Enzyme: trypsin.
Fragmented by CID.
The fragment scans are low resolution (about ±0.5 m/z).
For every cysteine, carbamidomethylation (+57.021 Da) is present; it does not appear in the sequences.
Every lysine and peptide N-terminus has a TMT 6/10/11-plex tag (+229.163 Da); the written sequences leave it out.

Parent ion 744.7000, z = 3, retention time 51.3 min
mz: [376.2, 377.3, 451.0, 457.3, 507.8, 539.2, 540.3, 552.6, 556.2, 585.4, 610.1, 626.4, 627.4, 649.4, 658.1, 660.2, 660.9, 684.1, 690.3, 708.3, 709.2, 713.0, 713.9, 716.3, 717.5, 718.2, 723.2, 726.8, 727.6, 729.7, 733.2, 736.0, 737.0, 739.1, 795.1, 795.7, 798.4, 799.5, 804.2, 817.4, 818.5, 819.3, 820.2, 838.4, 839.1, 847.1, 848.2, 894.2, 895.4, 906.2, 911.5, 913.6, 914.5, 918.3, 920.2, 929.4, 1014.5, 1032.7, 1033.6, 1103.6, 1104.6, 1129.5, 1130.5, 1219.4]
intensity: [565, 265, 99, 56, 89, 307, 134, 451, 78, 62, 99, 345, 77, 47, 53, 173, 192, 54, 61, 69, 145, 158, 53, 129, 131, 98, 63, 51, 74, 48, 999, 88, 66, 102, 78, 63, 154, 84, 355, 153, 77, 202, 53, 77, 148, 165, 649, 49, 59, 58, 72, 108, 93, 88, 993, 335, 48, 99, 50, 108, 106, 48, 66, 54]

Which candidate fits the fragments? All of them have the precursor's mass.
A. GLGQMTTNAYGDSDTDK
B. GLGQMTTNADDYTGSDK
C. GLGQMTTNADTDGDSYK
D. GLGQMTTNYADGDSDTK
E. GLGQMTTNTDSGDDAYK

Best fit: C
b and y ion matches: 11 for A, 14 for B, 17 for C, 9 for D and 11 for E.

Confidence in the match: confident, 99%
Explained peaks:
- y1, 376.2
- b3, 457.3
- y7^2 or b8-18^2, 507.8
- y2, 539.2
- y2+i, 540.3
- b9^2, 552.6
- b4, 585.4
- b10^2, 610.1
- y3, 626.4
- y3+i, 627.4
- y10^2, 658.1
- b11^2, 660.2
- y11^2, 708.3
- b5, 716.3
- y5, 798.4
- y5+i, 799.5
- b14^2, 804.2
- b6, 817.4
- b6+i, 818.5
- b15-18^2, 838.4
- y6-18, 895.4
- y6, 913.6
- b7, 918.3
- b16-18^2, 920.2
- b8, 1032.7
- b8+i, 1033.6
- b9, 1103.6
- y8, 1129.5